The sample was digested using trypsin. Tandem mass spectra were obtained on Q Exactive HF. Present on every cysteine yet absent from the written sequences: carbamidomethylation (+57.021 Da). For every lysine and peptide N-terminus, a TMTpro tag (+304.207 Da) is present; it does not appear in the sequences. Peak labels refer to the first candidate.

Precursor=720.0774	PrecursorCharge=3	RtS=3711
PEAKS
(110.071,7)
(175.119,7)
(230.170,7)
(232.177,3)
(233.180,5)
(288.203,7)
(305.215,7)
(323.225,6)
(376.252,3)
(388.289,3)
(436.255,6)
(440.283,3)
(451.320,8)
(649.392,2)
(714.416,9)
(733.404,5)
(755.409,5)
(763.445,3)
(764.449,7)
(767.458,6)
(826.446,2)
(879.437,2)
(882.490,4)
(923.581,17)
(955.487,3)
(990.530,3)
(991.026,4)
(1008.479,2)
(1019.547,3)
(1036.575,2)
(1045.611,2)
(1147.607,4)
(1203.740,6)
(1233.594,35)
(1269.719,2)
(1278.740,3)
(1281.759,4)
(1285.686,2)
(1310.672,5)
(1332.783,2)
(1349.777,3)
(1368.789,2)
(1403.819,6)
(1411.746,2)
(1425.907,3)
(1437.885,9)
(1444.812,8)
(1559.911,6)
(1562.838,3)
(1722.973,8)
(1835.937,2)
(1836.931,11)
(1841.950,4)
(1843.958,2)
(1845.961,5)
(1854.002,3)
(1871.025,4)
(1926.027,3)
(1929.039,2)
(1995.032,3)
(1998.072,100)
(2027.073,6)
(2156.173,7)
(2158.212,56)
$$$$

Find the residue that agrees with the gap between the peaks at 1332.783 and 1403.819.
That is a gap of 71.036, so it matches alanine (A) (residue mass 71.037).

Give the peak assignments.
{"175.119": "y1", "288.203": "y2", "714.416": "y6", "1203.740": "y8", "1332.783": "y9", "1403.819": "y10", "1559.911": "y12", "1722.973": "y13", "436.255": "b1", "755.409": "b4", "826.446": "b5", "955.487": "b6", "1444.812": "b8", "1871.025": "b12", "1854.002": "b12-NH3", "2158.212": "prec", "305.215": "whole tag"}

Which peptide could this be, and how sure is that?
MYGVAEGKPLSELR
Reliability: 99%
Competing matches: none close